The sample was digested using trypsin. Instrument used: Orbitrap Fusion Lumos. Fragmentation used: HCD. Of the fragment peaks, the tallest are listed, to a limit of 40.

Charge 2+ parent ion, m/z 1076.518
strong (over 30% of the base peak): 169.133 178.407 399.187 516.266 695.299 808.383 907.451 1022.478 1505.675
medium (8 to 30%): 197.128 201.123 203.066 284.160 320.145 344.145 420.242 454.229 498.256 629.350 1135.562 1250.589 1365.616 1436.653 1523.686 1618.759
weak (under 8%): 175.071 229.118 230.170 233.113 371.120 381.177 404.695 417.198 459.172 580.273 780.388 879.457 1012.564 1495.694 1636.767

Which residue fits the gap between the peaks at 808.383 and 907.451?
Observed 99.068, residue mass 99.068, matched to valine (V).

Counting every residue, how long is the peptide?
It has 17 residues.

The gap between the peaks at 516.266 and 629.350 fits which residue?
Gap of 113.084 observed, consistent with residue mass 113.084 for leucine or isoleucine (L/I).

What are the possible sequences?
[+304.2071]-DC[+57.0215]DLVDLDDASLPVSDV, confident

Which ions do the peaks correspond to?
516.266: y5
1022.478: b6
169.133: internal PV-CO
907.451: b5
808.383: b4
695.299: b3
399.187: internal PVSD
1505.675: b11-H2O
1365.616: b9
1250.589: b8
197.128: internal PV
284.160: internal PVS
1135.562: b7
1436.653: b10
1523.686: b11
320.145: y3
420.242: b1
1618.759: b12-H2O
203.066: internal SD
498.256: y5-H2O
629.350: y6
344.145: internal DLD
201.123: internal SL
879.457: a5
459.172: internal DLDD
580.273: b2
175.071: internal SD-CO
233.113: y2
1636.767: b12
780.388: a4
1495.694: a11
229.118: internal DL

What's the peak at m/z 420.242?
The signal at m/z 420.242 corresponds to b1, namely the first residue (D), charge 1+.